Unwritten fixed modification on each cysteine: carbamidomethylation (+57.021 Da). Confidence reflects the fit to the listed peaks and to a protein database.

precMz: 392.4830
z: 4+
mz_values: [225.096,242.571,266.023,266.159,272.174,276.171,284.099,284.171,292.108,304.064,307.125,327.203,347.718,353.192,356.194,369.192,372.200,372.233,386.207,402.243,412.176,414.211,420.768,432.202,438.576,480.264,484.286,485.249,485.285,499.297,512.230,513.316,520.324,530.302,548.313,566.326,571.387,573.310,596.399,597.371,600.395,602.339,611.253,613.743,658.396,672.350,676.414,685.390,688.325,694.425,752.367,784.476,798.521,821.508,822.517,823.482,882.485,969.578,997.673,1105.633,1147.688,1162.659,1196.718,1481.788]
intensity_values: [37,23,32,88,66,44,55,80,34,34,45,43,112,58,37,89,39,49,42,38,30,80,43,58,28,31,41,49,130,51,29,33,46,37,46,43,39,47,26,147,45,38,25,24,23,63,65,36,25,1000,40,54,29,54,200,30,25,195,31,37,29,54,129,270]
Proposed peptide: ALWNIFKPLISHK (almost certain)
Modifications: none; Monoisotopic mass: 1565.9082 Da; Precursor mass error: -3.4 ppm; Explained intensity: 52%; Species: Mus musculus; Residues the ladder does not order: L2-N4, H12-K13
Fragment ions:
ion	m/z
y6	694.425
y7	822.517
y8	969.578
y5	597.371
b10	1196.718
y6++	347.718
y2-H2O	266.159
internal-LWN	414.211
y2	284.171
y6-H2O	676.414
y3-H2O	353.192
y12+++	499.297
b4	485.249
internal-FK	276.171
y4	484.286
internal-SH	225.096

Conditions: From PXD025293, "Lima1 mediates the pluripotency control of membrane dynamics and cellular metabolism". Sample origin: Mus musculus. Experimental condition: treatment: proximity-dependent biotinylation of Lima1 interactors; extract: anti-biotin antibody enrichment of biotinylated peptides. The protease used was trypsin. The experiment used timsTOF Pro as its mass spectrometer. These are deconvoluted peaks, so an ion of higher charge, the precursor included, can appear at its 1+ m/z.